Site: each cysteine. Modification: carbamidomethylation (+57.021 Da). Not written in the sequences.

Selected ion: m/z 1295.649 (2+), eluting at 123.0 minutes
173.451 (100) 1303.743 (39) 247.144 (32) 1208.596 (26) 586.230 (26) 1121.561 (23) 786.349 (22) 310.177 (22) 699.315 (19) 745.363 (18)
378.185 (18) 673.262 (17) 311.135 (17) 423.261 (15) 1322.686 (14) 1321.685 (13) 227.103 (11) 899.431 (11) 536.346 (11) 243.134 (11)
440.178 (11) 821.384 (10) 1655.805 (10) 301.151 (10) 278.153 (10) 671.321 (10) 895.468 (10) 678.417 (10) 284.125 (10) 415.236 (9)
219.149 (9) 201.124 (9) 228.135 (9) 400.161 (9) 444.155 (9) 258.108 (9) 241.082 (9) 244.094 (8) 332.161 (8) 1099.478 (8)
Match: VFMLENSVYSVISPEGCAAILYK, almost certain
Mods: only the fixed ones; Theoretical neutral mass: 2589.2859 Da; Explained intensity: 41%; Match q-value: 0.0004; Taxon: Fusobacterium nucleatum
Peak labels: 310.177 = y2 | 423.261 = y3 | 536.346 = y4 | 678.417 = y6 | 895.468 = y8 | 1121.561 = y10 | 1208.596 = y11 | 1321.685 = y12 | 247.144 = b2 | 378.185 = b3 | 821.384 = b7 | 219.149 = a2 | 284.125 = int. PEG | 301.151 = int. NSV | 444.155 = int. PEGC | 586.230 = int. PEGCAA | 1322.686 = y12 13C

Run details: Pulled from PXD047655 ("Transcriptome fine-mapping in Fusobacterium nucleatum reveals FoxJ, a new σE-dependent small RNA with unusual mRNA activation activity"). The sample is from Fusobacterium nucleatum subsp. nucleatum ATCC 23726. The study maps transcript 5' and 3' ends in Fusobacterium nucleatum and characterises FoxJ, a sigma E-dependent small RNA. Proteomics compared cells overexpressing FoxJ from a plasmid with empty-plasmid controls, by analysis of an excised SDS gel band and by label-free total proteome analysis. Conditions of this sample: strain: ATCC 23726; material: cells; genome: NZ_CP028109.1. The peptides result from digestion with trypsin. The spectra come from Orbitrap Fusion, and fragmentation was by HCD.